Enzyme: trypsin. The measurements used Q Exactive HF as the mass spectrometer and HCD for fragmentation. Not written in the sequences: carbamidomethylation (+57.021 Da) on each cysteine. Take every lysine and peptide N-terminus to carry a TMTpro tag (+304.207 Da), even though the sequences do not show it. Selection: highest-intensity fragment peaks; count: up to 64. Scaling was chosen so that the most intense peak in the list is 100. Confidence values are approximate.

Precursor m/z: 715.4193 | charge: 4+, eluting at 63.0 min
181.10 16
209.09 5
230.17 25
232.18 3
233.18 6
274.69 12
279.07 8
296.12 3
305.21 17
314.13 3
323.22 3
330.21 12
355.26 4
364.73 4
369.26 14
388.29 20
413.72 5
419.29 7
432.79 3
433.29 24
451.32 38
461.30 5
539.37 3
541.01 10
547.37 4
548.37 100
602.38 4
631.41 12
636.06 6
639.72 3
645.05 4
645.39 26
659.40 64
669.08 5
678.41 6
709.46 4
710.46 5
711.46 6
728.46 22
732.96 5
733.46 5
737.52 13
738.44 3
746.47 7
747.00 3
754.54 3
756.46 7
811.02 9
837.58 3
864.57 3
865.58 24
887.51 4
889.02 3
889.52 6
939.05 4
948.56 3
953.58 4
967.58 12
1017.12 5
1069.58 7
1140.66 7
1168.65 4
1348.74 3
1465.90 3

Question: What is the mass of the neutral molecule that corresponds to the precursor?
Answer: 2857.648 Da; that is (m/z − 1.00728) times 4.

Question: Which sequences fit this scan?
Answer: KQPPKEPSEVPT[Phospho]PK [99%]

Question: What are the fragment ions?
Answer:
- 451.32: y1
- 548.37: y2
- 274.69: y2(2+)
- 413.72: y4(2+)
- 737.52: b1
- 369.26: b1(2+)
- 865.58: b2
- 433.29: b2(2+)
- 811.02: b6(2+)
- 541.01: b6(3+)
- 602.38: b8(3+)
- 967.58: b9(2+)
- 645.39: b9(3+)
- 1017.12: b10(2+)
- 678.41: b10(3+)
- 631.41: y3-H3PO4
- 728.46: y4-H3PO4
- 364.73: y4-H3PO4(2+)
- 1140.66: y8-H3PO4
- 948.56: y12-H3PO4(2+)
- 837.58: a2
- 279.07: int. PT[Phospho]
- 296.12: int. EPS-H2O
- 314.13: int. EPS
- 659.40: int. PKE
- 756.46: int. PPKE
- 305.21: tag ion

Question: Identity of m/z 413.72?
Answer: That's y4(2+) at m/z 413.72, in other words the last 4 residues (PTPK), charge 2+.

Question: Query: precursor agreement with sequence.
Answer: Calculated m/z 715.4188 implies an error of +0.7 ppm.

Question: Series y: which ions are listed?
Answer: y1, y2 and y4.